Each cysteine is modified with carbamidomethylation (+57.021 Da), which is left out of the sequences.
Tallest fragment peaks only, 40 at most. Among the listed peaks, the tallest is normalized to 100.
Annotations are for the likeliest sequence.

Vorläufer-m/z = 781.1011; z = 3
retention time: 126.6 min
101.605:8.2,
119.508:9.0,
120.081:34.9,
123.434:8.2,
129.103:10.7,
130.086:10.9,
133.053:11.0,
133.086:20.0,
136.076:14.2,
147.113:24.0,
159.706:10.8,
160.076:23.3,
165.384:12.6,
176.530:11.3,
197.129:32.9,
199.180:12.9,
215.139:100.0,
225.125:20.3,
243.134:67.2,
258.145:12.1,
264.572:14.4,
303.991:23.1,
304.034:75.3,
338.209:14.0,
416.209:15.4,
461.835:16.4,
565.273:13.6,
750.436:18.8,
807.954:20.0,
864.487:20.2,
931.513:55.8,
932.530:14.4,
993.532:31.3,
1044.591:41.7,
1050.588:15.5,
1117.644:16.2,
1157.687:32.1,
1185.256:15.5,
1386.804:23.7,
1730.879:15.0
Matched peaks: 147.113 y1; 931.513 y8; 1044.591 y9; 1157.687 y10; 1386.804 y12; 750.436 y13 2+; 807.954 y14 2+; 864.487 y15 2+; 993.532 y17 2+; 243.134 b2; 129.103 y1-H2O; 130.086 y1-NH3; 225.125 b2-H2O; 338.209 b3-H2O; 215.139 a2; 258.145 int. LGS
Matches: {"ELLEELDLTQLLGSLREEIK": "near certain"}
Modified residues: none
Elemental formula: C103H177N25O36
Calculated mass: 2340.2788 Da
Error: +1.1 ppm
Matched intensity: 53%
Cleavages seen: 10 of 19
Protein: Multifunctional fusion protein (rpoB, A0ABN0B7Z4)
Observed mass: 2340.281 Da
Order not fixed by the main ion series: E1-L2, T9-Q10, G13-I19

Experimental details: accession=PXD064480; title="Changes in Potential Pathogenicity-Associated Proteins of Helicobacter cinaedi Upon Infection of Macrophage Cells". Sample source (organism): Helicobacter cinaedi CCUG 18818 = ATCC BAA-847. The sample: strain: ATCC BAA-847. Enzyme used for proteolysis: trypsin. Acquisition instrument: Q Exactive HF.